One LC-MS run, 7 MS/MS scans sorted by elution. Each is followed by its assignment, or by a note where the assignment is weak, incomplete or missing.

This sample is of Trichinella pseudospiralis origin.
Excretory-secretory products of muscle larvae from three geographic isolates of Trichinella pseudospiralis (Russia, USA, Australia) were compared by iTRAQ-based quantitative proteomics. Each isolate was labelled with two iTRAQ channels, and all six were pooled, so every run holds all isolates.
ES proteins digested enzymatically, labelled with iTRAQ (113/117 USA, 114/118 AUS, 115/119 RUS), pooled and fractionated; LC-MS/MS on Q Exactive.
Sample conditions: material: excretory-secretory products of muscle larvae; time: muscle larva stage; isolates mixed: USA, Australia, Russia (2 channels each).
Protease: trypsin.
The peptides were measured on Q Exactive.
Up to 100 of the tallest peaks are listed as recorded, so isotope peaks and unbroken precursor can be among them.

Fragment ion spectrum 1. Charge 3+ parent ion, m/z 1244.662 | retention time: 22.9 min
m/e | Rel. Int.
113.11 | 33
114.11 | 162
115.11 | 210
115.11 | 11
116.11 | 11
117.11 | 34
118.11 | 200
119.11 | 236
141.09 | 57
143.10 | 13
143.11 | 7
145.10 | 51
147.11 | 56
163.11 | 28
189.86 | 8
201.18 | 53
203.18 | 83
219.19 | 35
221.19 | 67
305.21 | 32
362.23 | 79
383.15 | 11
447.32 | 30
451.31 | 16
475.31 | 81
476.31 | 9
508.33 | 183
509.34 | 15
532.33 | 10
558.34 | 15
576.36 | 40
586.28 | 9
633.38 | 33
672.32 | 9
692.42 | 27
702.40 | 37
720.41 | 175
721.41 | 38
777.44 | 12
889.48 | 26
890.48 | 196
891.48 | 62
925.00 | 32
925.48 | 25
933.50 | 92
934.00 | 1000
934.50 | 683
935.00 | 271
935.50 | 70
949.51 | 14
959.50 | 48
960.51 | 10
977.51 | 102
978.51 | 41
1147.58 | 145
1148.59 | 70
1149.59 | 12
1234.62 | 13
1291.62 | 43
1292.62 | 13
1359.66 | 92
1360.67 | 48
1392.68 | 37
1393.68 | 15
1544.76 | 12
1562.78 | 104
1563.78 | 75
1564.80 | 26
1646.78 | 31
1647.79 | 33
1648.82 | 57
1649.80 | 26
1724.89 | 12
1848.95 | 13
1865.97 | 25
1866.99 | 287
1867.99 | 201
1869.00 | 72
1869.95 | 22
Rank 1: (+304.21)-GK(+304.21)SLSSPNFANISSDANEPWSPETRK(+304.21) [speculative]
Peak identities: 113.11 is tag reporter, 114.11 is tag reporter, 115.11 is tag reporter, 115.11 is tag reporter, 116.11 is tag reporter, 117.11 is tag reporter, 118.11 is tag reporter, 119.11 is tag reporter, 362.23 is b1, 451.31 is y1, 532.33 is b5-H2O++, 576.36 is b6-NH3++, 633.38 is b7++

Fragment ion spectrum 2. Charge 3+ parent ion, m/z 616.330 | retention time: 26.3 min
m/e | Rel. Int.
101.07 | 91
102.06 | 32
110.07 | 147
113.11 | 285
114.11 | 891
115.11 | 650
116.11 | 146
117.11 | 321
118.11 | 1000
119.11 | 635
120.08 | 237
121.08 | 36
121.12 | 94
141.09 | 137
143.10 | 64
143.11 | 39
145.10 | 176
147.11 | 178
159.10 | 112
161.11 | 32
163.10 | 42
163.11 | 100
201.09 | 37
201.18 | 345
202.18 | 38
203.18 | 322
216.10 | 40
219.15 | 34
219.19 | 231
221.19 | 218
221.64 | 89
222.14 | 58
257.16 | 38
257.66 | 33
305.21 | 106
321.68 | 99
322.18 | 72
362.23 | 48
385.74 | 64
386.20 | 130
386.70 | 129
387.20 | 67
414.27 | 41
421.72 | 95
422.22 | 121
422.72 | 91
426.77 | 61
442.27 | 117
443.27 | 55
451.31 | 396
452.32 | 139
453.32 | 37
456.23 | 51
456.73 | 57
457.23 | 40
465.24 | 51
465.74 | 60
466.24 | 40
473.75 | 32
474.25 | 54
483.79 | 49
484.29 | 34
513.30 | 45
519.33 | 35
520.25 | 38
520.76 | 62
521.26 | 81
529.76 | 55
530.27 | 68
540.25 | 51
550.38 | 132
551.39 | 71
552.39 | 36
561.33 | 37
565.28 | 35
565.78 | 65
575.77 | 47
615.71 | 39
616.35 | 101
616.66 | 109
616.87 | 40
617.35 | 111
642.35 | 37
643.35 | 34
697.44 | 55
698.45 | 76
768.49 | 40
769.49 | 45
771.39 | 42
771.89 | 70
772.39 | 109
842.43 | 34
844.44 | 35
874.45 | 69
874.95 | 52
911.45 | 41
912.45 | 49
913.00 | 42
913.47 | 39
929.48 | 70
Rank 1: none found

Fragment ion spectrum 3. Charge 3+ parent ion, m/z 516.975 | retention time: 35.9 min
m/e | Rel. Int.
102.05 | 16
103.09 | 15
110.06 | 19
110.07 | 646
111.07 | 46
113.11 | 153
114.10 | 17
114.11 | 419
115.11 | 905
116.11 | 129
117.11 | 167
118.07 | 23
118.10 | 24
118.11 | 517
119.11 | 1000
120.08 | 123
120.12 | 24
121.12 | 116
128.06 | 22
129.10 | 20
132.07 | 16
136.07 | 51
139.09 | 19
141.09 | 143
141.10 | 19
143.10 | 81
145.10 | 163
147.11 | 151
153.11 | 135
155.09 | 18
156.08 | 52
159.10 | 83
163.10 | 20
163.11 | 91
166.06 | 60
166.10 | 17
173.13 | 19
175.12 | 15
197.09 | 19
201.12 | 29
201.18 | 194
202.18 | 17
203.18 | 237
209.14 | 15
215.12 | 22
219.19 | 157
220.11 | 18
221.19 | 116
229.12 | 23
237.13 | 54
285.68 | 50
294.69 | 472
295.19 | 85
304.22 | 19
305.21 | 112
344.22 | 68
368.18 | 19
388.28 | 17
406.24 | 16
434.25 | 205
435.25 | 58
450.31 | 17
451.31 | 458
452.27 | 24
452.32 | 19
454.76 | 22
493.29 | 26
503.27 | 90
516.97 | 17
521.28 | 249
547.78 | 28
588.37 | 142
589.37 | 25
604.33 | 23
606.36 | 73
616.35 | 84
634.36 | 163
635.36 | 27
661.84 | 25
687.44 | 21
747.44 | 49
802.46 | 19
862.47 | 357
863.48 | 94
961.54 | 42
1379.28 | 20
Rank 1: (+304.21)-ESILDVHK(+304.21) [firm]
Peak identities: 102.05 is immonium E, 110.07 is immonium H, 111.07 is immonium H iso1, 113.11 is tag reporter, 114.10 is tag reporter, 114.11 is tag reporter, 115.11 is tag reporter, 116.11 is tag reporter, 117.11 is tag reporter, 118.10 is tag reporter, 118.11 is tag reporter, 119.11 is tag reporter, 120.12 is tag reporter, 121.12 is tag reporter, 237.13 is internal VH, 294.69 is y2++, 295.19 is y2++ iso1, 305.21 is cleaved tag, 344.22 is y3++, 434.25 is b1, 435.25 is b1 iso1, 451.31 is y1, 493.29 is a2, 503.27 is b2-H2O, 516.97 is prec+++, 521.28 is b2, 588.37 is y2, 589.37 is y2 iso1, 606.36 is a3, 616.35 is b3-H2O, 634.36 is b3, 635.36 is b3 iso1, 747.44 is b4, 802.46 is y4, 862.47 is b5, 863.48 is b5 iso1, 961.54 is b6

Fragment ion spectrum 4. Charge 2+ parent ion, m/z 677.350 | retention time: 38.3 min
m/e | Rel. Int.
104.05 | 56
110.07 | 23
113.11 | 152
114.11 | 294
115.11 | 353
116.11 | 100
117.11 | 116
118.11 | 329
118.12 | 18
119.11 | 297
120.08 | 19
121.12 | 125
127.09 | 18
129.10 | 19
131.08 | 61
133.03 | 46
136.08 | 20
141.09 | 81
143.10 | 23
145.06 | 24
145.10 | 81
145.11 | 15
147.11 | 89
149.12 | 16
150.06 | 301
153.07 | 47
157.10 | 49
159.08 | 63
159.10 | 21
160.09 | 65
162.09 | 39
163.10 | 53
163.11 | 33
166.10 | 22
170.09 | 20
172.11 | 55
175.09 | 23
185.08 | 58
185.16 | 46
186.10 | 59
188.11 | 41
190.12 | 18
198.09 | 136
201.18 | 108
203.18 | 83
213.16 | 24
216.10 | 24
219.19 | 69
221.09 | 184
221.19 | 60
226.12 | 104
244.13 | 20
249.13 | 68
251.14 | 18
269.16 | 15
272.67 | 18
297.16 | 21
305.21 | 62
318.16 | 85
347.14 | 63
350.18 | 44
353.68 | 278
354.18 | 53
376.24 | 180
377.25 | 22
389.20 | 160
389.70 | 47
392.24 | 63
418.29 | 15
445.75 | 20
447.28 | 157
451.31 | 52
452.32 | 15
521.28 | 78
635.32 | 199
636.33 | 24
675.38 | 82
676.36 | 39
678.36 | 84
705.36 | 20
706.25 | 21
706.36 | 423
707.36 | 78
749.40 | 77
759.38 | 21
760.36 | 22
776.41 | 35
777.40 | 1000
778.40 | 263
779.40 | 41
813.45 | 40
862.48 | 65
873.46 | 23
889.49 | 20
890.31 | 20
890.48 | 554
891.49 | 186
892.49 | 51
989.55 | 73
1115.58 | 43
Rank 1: (+304.21)-SENAALVGSAM [firm]
Peak identities: 104.05 is immonium M, 113.11 is tag reporter, 114.11 is tag reporter, 115.11 is tag reporter, 116.11 is tag reporter, 117.11 is tag reporter, 118.11 is tag reporter, 118.12 is tag reporter, 119.11 is tag reporter, 121.12 is tag reporter, 129.10 is internal VG-CO, 131.08 is internal SA-CO, 145.06 is internal GS, 150.06 is y1, 157.10 is internal VG, 159.08 is internal SA, 185.16 is internal LV-CO, 213.16 is internal LV, 221.09 is y2, 226.12 is internal VGS-H2O, 244.13 is internal VGS, 347.14 is y4-H2O, 392.24 is b1, 521.28 is b2, 635.32 is b3, 636.33 is b3 iso1, 678.36 is a4, 706.36 is b4, 707.36 is b4 iso1, 749.40 is a5, 759.38 is b5-H2O, 760.36 is b5-NH3, 777.40 is b5, 778.40 is b5 iso1, 862.48 is a6, 873.46 is b6-NH3, 890.48 is b6, 891.49 is b6 iso1, 892.49 is b6 iso2, 989.55 is b7, 1115.58 is b9-H2O

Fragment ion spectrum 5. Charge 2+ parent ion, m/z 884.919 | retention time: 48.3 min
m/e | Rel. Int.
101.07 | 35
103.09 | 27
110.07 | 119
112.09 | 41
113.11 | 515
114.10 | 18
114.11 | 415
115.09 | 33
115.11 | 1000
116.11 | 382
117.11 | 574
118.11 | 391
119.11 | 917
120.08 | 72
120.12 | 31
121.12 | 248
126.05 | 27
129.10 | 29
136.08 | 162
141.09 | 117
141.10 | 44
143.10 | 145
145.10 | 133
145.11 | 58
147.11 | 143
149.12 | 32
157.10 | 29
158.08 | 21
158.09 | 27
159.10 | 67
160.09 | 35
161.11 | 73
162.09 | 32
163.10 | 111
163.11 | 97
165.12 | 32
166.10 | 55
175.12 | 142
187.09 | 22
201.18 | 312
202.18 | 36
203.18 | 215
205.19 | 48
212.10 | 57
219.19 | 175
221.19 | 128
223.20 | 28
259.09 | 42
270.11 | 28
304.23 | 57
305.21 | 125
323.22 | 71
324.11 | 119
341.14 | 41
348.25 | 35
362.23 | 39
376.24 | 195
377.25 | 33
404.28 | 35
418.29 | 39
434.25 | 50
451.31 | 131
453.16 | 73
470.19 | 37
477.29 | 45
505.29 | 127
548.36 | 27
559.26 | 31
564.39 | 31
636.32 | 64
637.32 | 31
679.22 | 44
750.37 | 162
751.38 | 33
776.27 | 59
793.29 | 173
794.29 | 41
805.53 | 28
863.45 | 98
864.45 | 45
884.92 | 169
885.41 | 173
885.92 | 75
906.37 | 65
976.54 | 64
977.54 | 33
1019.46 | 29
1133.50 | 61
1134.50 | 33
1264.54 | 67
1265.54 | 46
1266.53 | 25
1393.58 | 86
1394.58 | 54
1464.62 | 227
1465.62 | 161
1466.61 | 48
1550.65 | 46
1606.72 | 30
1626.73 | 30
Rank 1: (+304.21)-AEMNILPNEEC(+45.99)R [firm]
Peak identities: 112.09 is immonium R-NH3, 113.11 is tag reporter, 114.10 is tag reporter, 114.11 is tag reporter, 115.11 is tag reporter, 116.11 is tag reporter, 117.11 is tag reporter, 118.11 is tag reporter, 119.11 is tag reporter, 120.12 is tag reporter, 121.12 is tag reporter, 158.09 is y1-NH3, 175.12 is y1, 324.11 is y2, 341.14 is internal PNE, 348.25 is a1, 376.24 is b1, 377.25 is b1 iso1, 453.16 is y3, 470.19 is internal PNEE, 477.29 is a2, 505.29 is b2, 636.32 is b3, 637.32 is b3 iso1, 679.22 is y5-NH3, 750.37 is b4, 751.38 is b4 iso1, 776.27 is y6-NH3, 793.29 is y6, 794.29 is y6 iso1, 863.45 is b5, 864.45 is b5 iso1, 884.92 is prec++, 885.41 is prec++ iso1, 885.92 is prec++ iso2, 906.37 is y7, 976.54 is b6, 1019.46 is y8, 1133.50 is y9, 1134.50 is y9 iso1, 1264.54 is y10, 1265.54 is y10 iso1, 1393.58 is y11, 1394.58 is y11 iso1

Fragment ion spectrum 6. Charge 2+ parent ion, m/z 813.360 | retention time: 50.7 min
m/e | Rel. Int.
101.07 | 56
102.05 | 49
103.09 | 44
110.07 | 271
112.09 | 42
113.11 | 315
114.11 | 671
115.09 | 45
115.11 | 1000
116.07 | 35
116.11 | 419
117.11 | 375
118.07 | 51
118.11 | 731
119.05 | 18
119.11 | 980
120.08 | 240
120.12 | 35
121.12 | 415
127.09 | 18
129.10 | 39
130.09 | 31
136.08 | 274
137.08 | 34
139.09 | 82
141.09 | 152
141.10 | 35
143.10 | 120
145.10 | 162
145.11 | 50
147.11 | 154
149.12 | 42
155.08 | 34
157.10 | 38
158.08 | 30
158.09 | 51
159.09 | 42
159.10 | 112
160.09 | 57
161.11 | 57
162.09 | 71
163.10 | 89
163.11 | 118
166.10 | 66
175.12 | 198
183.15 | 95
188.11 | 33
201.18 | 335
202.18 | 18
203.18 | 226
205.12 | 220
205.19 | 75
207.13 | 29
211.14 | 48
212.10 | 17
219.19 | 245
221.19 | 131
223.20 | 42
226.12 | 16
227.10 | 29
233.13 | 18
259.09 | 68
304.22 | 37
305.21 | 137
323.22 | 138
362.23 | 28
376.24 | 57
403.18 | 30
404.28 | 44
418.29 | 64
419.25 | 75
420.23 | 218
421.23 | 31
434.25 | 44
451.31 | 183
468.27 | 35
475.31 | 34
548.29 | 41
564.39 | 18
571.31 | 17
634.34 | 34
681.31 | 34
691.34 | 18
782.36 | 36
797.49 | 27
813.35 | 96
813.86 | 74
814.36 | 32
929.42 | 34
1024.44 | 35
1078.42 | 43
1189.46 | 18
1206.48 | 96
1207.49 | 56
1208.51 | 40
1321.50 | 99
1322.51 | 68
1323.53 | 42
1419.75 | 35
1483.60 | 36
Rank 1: (+304.21)-DQC(+45.99)FTGGFNMR [good]
Peak identities: 101.07 is immonium Q, 112.09 is immonium R-NH3, 113.11 is tag reporter, 114.11 is tag reporter, 115.11 is tag reporter, 116.11 is tag reporter, 117.11 is tag reporter, 118.11 is tag reporter, 119.11 is tag reporter, 120.12 is tag reporter, 121.12 is tag reporter, 158.09 is y1-NH3, 175.12 is y1, 403.18 is y3-NH3, 420.23 is b1, 421.23 is b1 iso1, 548.29 is b2, 681.31 is y6, 782.36 is y7, 929.42 is y8, 1078.42 is y9, 1189.46 is y10-NH3, 1206.48 is y10, 1207.49 is y10 iso1

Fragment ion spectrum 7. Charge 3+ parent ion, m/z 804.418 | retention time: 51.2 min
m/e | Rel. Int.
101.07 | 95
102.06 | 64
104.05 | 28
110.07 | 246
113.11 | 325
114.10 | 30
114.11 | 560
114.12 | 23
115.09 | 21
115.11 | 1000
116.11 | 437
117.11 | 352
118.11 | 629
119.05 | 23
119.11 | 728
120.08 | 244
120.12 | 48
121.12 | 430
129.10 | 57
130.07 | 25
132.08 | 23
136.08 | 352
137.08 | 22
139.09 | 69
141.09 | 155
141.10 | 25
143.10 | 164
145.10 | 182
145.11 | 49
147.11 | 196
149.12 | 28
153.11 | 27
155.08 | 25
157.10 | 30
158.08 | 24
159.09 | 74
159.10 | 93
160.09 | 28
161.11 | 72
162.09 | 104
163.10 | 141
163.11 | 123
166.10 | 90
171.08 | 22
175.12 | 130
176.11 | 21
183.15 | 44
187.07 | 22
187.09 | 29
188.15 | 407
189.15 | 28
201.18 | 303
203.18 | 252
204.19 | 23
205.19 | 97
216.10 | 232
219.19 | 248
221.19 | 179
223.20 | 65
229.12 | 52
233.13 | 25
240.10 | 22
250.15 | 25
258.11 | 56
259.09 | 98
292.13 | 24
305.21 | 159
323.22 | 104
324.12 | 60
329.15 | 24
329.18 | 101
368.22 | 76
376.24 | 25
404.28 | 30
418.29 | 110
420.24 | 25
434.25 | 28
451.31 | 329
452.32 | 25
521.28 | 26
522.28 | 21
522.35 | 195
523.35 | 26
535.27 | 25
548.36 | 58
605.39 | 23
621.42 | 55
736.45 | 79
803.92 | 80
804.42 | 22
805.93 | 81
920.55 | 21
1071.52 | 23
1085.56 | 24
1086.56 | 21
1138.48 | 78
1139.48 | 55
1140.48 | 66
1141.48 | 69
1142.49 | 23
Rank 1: TNIVENSQNAYQEALDVAK(+304.21) [firm]
Peak identities: 101.07 is immonium Q, 102.06 is immonium E, 113.11 is tag reporter, 114.10 is tag reporter, 114.11 is tag reporter, 114.12 is tag reporter, 115.11 is tag reporter, 116.11 is tag reporter, 117.11 is tag reporter, 118.11 is tag reporter, 119.11 is tag reporter, 120.12 is tag reporter, 121.12 is tag reporter, 136.08 is immonium Y, 137.08 is immonium Y iso1, 216.10 is b2, 329.18 is b3, 451.31 is y1, 452.32 is y1 iso1, 522.35 is y2, 523.35 is y2 iso1, 621.42 is y3, 736.45 is y4, 920.55 is y6, 1071.52 is b10